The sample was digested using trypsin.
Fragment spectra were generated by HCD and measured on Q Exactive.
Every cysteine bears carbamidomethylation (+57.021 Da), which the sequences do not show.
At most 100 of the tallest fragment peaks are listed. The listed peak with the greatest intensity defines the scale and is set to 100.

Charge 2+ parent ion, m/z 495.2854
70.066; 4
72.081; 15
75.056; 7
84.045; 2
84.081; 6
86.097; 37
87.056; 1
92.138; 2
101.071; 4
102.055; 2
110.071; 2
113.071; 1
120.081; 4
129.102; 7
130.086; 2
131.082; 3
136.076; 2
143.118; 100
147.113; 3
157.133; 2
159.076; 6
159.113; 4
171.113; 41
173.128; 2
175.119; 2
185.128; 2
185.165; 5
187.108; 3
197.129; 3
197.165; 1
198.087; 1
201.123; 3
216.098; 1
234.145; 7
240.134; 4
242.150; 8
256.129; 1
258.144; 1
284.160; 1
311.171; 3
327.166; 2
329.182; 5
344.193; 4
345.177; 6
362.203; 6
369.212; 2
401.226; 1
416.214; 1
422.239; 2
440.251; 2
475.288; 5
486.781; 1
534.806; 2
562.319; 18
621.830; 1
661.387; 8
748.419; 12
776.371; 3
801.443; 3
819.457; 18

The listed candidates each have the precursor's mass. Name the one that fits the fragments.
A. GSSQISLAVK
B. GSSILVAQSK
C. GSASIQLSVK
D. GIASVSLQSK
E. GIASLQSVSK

Choice D (GIASVSLQSK). For the b and y ions, the match counts are 1 for A, 4 for B, 3 for C, 11 for D and 8 for E.

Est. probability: 99%
Peak identities:
- 147.113: y1
- 234.145: y2
- 362.203: y3
- 475.288: y4
- 562.319: y5
- 661.387: y6
- 748.419: y7
- 819.457: y8
- 171.113: b2
- 242.150: b3
- 329.182: b4
- 129.102: y1-H2O
- 130.086: y1-NH3
- 344.193: y3-H2O
- 345.177: y3-NH3
- 801.443: y8-H2O
- 401.226: y8-H2O^2+
- 311.171: b4-H2O
- 143.118: a2
- 131.082: internal-AS-CO
- 157.133: internal-IA-CO
- 159.076: internal-AS
- 159.113: internal-SV-CO
- 173.128: internal-SL-CO
- 185.128: internal-IA
- 187.108: internal-SV
- 198.087: internal-QS-H2O
- 201.123: internal-SL
- 216.098: internal-QS
- 240.134: internal-ASV-H2O
- 258.144: internal-ASV
- 416.214: internal-SLQS
- 72.081: Imm-V
- 84.045: Imm-Q-NH3
- 84.081: Imm-K-NH3
- 86.097: Imm-L/I
- 101.071: Imm-Q